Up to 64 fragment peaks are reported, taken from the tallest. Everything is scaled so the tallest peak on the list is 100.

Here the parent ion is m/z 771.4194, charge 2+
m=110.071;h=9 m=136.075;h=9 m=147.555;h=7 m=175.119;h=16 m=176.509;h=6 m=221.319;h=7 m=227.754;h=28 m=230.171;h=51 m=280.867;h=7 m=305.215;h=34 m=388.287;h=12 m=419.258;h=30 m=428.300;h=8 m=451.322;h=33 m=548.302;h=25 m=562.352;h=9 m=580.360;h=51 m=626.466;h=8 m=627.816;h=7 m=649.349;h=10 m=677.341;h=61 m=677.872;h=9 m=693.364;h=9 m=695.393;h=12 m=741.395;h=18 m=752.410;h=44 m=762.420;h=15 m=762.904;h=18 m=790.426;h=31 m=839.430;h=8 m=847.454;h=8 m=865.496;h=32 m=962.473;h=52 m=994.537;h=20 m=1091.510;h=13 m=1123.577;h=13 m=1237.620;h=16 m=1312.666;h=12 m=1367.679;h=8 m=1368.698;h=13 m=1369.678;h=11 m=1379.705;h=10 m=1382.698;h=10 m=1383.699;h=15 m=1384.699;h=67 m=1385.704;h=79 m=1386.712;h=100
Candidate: [TMTpro]-NEELGDEK[TMTpro] (secure, 99%)
Theoretical neutral mass: 1540.8230 Da
Precursor error: +0.8 ppm
Bonds covered: 7 of 7
Protein match: Leucine-rich repeat and calponin homology domain-containing protein 2 (LRCH2, Q5VUJ6)
Protein positions: 444-451
Taxon: Homo sapiens
Order not fixed by the main ion series: none
Assignments: {"y1+": 451.322, "y2+": 580.360, "y3+": 695.393, "y4+": 752.410, "y5+": 865.496, "y6+": 994.537, "y7+": 1123.577, "b1+": 419.258, "b2+": 548.302, "b3+": 677.341, "b4+": 790.426, "b5+": 847.454, "b6+": 962.473, "b7+": 1091.510, "y2-H2O+": 562.352, "a3+": 649.349, "parent-H2O++": 762.420, "parent-NH3++": 762.904, "tag ion": 305.215}

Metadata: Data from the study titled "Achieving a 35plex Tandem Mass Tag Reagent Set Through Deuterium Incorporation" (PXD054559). The biological material was derived from Homo sapiens. Sample conditions: material: cells. Cleaved with trypsin. Ion dissociation was performed by HCD.